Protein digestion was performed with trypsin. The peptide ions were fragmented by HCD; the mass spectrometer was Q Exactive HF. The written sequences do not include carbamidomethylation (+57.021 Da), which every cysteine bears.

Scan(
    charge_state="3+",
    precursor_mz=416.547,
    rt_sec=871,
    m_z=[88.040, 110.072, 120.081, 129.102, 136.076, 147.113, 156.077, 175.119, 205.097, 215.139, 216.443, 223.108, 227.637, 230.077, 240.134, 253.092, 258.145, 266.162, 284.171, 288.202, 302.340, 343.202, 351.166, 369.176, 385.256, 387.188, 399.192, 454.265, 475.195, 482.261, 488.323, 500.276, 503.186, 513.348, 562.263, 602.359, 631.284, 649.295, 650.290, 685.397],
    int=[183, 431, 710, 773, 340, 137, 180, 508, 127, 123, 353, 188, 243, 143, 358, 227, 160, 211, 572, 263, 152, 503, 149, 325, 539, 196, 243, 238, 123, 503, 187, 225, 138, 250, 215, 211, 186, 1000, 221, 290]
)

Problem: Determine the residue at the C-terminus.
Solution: Lysine, symbol K.

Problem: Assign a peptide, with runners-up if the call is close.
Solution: EKEIVSYDHK
Estimated probability: 99%
Alternatives: none close

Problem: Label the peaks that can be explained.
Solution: [(88.040, "Imm-D"), (110.072, "Imm-H"), (129.102, "y1-H2O"), (136.076, "Imm-Y"), (147.113, "y1"), (240.134, "b2-H2O"), (253.092, "DH internal"), (258.145, "b2"), (266.162, "y2-H2O"), (284.171, "y2"), (369.176, "b3-H2O"), (387.188, "b3"), (482.261, "b4-H2O"), (500.276, "b4"), (503.186, "SYDH internal"), (562.263, "y4"), (631.284, "y5-H2O"), (649.295, "y5")]

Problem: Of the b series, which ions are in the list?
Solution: b2, b3 and b4.

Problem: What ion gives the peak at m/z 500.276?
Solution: The ion b4 gives the peak at m/z 500.276; it corresponds to the first 4 residues (EKEI), charge 1+.

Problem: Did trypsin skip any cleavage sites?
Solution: The number of missed sites is 1: after K2.

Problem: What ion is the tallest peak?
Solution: m/z: 649.295 | Ion: y5 | Description: the last 5 residues (SYDHK), charge 1+